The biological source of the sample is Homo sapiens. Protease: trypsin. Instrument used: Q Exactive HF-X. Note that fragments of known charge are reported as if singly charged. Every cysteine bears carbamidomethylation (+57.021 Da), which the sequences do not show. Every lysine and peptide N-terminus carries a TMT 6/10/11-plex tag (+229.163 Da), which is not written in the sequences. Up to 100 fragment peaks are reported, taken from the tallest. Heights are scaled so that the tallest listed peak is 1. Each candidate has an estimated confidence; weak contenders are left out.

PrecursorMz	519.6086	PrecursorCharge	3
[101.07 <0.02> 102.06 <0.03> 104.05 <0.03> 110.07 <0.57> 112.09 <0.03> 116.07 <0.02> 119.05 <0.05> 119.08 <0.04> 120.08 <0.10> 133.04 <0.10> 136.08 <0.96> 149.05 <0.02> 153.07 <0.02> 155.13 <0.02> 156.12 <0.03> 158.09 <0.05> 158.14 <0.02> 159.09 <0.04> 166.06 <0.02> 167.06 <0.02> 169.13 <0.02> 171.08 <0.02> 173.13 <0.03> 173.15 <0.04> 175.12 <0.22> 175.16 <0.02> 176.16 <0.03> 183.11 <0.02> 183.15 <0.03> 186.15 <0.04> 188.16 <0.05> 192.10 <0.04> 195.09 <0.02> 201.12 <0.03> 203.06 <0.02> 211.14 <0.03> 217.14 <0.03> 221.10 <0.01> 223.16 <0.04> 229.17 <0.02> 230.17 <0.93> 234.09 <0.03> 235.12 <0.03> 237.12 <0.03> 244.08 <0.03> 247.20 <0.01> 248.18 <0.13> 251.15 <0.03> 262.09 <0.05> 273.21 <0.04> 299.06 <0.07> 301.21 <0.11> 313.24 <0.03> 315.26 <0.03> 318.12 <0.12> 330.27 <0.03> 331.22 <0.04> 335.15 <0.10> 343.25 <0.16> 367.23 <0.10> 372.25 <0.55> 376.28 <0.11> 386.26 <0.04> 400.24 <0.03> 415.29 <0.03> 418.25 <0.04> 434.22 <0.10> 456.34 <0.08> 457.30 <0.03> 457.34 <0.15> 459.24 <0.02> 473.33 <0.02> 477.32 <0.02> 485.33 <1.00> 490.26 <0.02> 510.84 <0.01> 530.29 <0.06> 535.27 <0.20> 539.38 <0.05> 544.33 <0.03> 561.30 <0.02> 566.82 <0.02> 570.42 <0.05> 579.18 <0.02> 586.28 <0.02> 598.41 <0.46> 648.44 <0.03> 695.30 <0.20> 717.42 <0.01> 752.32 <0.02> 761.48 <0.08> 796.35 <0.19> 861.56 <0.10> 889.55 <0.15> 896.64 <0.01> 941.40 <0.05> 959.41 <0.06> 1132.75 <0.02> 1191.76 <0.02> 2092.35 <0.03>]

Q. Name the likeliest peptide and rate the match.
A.
1) AALIYTCTVCR [almost certain, 99%]

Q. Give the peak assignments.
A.
- y(1), 175.12
- y(2), 335.15
- y(3), 434.22
- y(4), 535.27
- y(5), 695.30
- y(6), 796.35
- y(7), 959.41
- b(1), 301.21
- b(2), 372.25
- b(3), 485.33
- b(4), 598.41
- b(5), 761.48
- y(1)-NH3, 158.09
- y(2)-NH3, 318.12
- y(7)-H2O, 941.40
- a(1), 273.21
- a(3), 457.34
- a(4), 570.42
- TV-CO internal, 173.13
- TV-H2O internal, 183.11
- TV internal, 201.12
- TC-CO internal, 234.09
- TC-H2O internal, 244.08
- TC internal, 262.09
- imm(R-NH3), 112.09
- imm(C(cam)), 133.04
- imm(Y), 136.08
- tag ion, 230.17

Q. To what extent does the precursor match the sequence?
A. Computed m/z 519.6091, giving -0.9 ppm error.